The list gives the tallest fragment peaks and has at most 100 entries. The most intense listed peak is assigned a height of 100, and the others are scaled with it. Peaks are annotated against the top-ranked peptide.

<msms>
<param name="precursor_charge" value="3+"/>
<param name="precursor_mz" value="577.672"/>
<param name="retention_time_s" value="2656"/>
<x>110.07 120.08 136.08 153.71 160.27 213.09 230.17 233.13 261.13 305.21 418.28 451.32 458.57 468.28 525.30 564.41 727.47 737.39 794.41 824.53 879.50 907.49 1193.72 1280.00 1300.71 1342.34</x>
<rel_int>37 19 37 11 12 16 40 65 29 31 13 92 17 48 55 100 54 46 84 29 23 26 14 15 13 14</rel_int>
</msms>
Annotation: [(136.08, "imm(Y)"), (213.09, "internal PD"), (233.13, "internal PY-CO"), (261.13, "internal PY"), (305.21, "tag ion"), (451.32, "y1+"), (468.28, "b1+"), (525.30, "b2+"), (564.41, "y2+"), (727.47, "y3+"), (737.39, "b4+"), (794.41, "b5+"), (824.53, "y4+"), (879.50, "a6+"), (907.49, "b6+")]
Top candidate: (+304.21)-YGPDGLPYLK(+304.21) - 0.99
Modifications: a TMTpro tag on the N-terminus and a TMTpro tag on K10
Elemental formula: C70[13C]14H129N13[15N]4O21
Explained intensity: 78%
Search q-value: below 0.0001
Protein: Fibroblast growth factor receptor (Fgfr2, E9QK53)
Measured neutral mass: 1729.994 Da

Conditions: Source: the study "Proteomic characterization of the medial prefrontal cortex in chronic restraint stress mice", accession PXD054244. Species sampled: Mus musculus. Sample conditions: material: medial prefrontal cortex. Digest: trypsin. Spectra were acquired on Orbitrap Fusion Lumos.